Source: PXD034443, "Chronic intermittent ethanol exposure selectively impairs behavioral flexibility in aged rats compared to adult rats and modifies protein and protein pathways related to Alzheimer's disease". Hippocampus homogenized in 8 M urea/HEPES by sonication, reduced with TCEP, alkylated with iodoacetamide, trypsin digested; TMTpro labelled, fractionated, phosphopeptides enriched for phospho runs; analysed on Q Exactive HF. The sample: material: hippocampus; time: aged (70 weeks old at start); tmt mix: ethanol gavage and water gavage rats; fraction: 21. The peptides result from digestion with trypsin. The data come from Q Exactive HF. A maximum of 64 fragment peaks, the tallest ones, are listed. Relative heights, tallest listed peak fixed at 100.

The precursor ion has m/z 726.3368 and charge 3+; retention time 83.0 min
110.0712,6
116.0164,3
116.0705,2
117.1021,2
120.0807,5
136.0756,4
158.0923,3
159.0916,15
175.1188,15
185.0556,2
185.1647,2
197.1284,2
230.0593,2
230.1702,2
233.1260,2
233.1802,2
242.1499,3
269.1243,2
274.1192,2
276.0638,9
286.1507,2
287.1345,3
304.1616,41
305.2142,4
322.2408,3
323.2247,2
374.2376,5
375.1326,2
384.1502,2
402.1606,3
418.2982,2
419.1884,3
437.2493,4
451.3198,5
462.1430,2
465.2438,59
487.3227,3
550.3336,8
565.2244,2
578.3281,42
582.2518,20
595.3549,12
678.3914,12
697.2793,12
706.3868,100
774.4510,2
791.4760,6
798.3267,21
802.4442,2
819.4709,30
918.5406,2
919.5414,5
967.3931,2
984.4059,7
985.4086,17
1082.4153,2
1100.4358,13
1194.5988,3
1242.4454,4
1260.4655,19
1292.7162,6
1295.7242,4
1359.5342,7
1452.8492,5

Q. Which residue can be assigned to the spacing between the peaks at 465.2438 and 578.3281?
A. The residue matching the gap of 113.0843 is leucine or isoleucine (L/I), residue mass 113.0841.

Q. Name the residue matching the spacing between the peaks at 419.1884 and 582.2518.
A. Observed 163.0634, residue mass 163.0633, matched to tyrosine (Y).

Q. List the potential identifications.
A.
#1 [TMTpro]-C[Carbamidomethyl]LQIVC[Carbamidomethyl]DWTDYDER (99%)

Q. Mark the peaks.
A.
imm. Y 136.0756
y1-NH3 158.0923
imm. W 159.0916
y1 175.1188
internal LQ 242.1499
internal C[Carbamidomethyl]D 276.0638
y2-H2O 286.1507
y2-NH3 287.1345
y2 304.1616
intact tag 305.2142
internal VC[Carbamidomethyl]D 375.1326
y3-NH3 402.1606
y3 419.1884
a1 437.2493
internal C[Carbamidomethyl]DW 462.1430
b1 465.2438
a2 550.3336
y4-NH3 565.2244
b2 578.3281
y4 582.2518
a3 678.3914
y5 697.2793
b3 706.3868
a4 791.4760
y6 798.3267
b4-NH3 802.4442
b4 819.4709
b5 918.5406
y7 984.4059
y8-NH3 1082.4153
y9-NH3 1242.4454

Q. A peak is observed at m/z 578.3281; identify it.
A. m/z 578.3281 is assigned as b2, that is, the first 2 residues (CL), charge 1+.

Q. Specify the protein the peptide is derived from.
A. UDP-N-acetylglucosamine--peptide N-acetylglucosaminyltransferase 110 kDa subunit (Ogt, P56558), residues 462 to 475.

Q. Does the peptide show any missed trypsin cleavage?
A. No missed cleavages.

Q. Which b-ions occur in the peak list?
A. b1, b2, b3, b4 and b5.